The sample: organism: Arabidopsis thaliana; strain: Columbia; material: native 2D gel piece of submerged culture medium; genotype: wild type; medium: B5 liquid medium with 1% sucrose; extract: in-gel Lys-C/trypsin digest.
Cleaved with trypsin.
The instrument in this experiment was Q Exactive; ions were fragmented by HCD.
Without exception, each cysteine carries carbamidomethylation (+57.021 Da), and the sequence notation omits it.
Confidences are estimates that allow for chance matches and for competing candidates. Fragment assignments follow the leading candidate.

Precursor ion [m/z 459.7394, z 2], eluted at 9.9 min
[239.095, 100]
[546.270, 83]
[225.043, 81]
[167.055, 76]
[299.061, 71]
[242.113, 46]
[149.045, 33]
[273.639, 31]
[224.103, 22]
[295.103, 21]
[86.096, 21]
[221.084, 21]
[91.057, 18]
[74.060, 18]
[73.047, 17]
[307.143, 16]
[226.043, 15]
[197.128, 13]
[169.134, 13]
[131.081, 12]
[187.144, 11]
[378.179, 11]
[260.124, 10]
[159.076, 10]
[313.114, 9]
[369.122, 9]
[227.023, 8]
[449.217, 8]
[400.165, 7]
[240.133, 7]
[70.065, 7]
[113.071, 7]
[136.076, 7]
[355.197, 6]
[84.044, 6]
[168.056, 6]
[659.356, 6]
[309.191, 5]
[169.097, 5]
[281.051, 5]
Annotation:
307.14	y2
378.18	y3
449.22	y4
546.27	y5
273.64	y5^2
659.36	y6
159.08	b2
260.12	b3
242.11	b3-18
355.20	b4-18
131.08	a2
240.13	internal-PAA
400.17	internal-PAAC
70.07	Imm-P
74.06	Imm-T
86.10	Imm-L/I
Rank 1: ASTLPAACK
Conf.: confident
Modified residues: only the fixed ones
Formula: C38H67N11O13S
Calculated monoisotopic mass: 917.4641 Da
Precursor mass error: +0.2 ppm
Share of listed intensity explained: 34%
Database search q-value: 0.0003
Residues whose order the peaks leave open: A1-S2, C8-K9